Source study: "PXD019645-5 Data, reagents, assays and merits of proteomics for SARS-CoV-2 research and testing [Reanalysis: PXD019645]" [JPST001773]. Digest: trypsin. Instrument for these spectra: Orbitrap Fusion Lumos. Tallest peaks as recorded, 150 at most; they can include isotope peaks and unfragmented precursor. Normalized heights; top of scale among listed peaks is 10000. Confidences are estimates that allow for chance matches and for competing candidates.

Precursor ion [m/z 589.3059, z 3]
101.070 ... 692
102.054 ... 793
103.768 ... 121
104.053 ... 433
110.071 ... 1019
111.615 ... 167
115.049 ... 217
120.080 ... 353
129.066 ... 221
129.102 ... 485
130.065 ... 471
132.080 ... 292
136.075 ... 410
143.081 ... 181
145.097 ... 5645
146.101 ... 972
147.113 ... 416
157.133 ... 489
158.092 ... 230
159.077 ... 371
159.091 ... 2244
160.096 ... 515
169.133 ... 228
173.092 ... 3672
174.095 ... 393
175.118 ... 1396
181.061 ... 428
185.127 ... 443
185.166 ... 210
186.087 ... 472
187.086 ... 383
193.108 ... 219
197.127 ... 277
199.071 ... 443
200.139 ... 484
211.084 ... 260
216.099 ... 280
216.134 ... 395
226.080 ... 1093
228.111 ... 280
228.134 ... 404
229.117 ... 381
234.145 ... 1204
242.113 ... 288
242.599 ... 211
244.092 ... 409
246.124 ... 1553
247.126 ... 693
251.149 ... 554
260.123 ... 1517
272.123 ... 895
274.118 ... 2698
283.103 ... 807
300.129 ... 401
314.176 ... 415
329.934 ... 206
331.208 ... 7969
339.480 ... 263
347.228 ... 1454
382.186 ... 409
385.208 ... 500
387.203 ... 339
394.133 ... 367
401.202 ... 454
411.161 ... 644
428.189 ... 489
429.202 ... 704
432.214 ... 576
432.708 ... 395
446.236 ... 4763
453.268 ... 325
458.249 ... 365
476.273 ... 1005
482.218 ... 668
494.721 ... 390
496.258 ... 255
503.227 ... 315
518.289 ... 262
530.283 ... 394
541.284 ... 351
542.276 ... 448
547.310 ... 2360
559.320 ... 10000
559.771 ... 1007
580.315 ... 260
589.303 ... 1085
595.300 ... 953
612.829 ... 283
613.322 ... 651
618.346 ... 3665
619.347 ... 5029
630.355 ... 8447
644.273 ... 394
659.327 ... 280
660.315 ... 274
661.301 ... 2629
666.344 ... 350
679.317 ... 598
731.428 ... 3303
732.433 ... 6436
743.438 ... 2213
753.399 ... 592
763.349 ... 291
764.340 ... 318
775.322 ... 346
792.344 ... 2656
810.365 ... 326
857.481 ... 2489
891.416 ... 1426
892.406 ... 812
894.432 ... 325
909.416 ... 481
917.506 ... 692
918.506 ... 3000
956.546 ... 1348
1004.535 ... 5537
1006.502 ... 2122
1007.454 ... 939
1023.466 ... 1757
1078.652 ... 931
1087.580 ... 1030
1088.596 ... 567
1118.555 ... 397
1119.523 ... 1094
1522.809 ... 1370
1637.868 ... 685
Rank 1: ENGQLHMVNLALDGVR, probability 0.99
Modified residues: none | Molecular formula: C74H124N24O24S | Calculated monoisotopic mass: 1764.8941 Da | Bonds covered: 11 of 15 | Precursor neutral mass: 1764.896 Da
Peak identities:
101.070	Imm-Q
102.054	a1
104.053	Imm-M
110.071	Imm-H
157.133	int(LA-CO)
158.092	y1-NH3
175.118	y1
185.127	int(LA)
186.087	int(GQ)
200.139	int(NL-CO)
216.099	a2
226.080	b2-H2O
228.134	int(NL)
229.117	int(LD)
244.092	b2
251.149	int(LH)
272.123	int(DGV)
283.103	b3-H2O
300.129	int(NGQ)
331.208	y3
385.208	int(LDGV)
411.161	b4-H2O
446.236	y4
482.218	int(HMVN)
503.227	b9-H2O^2
559.320	y5
559.771	b10-H2O^2
589.303	p^3
612.829	y11^2
613.322	y6-NH3
630.355	y6
661.301	b6-H2O
679.317	b6
743.438	y7
753.399	y14-NH3^2
792.344	b7-H2O
857.481	y8
891.416	b8-H2O
892.406	b8-NH3
909.416	b8
956.546	y9
1023.466	b9
1087.580	y10
1119.523	b10-NH3
1522.809	y14